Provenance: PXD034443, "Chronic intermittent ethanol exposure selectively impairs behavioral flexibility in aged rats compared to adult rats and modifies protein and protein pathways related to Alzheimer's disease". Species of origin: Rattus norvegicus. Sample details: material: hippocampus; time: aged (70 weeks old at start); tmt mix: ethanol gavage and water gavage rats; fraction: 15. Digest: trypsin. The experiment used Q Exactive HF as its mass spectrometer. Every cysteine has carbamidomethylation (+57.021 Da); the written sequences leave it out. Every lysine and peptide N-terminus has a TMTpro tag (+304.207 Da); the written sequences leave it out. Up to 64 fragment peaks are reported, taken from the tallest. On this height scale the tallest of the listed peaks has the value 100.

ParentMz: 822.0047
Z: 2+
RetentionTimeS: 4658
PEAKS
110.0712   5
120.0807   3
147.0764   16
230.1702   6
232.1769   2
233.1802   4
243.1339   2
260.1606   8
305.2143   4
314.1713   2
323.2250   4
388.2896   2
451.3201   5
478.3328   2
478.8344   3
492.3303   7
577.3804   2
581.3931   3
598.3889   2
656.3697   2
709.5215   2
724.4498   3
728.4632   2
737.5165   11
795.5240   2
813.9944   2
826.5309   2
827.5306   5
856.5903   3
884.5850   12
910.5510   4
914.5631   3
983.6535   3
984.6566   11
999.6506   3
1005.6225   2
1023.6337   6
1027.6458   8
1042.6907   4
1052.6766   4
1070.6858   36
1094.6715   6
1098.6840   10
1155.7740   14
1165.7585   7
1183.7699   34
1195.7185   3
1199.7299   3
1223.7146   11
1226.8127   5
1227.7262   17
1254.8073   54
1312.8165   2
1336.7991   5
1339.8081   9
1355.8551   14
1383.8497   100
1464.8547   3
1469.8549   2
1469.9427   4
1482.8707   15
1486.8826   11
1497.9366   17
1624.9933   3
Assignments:
147.0764,y1
260.1606,y2
737.5165,b1
884.5850,b2
983.6535,b3
1070.6858,b4
1183.7699,b5
1254.8073,b6
1383.8497,b7
243.1339,y2-NH3
1052.6766,b4-H2O
1165.7585,b5-H2O
709.5215,a1
856.5903,a2
1042.6907,a4
1155.7740,a5
1226.8127,a6
1355.8551,a7
314.1713,int(LAE)
120.0807,Imm-F
305.2143,cleaved tag
Top hit: KFVSLAELQ (prob. 0.99)
Modified residues: only the fixed ones | Explained intensity: 61% | Bonds covered: 8 of 8 | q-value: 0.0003 | Species: Rattus norvegicus | Neutral mass: 1641.995 Da | Residues the ladder does not order: none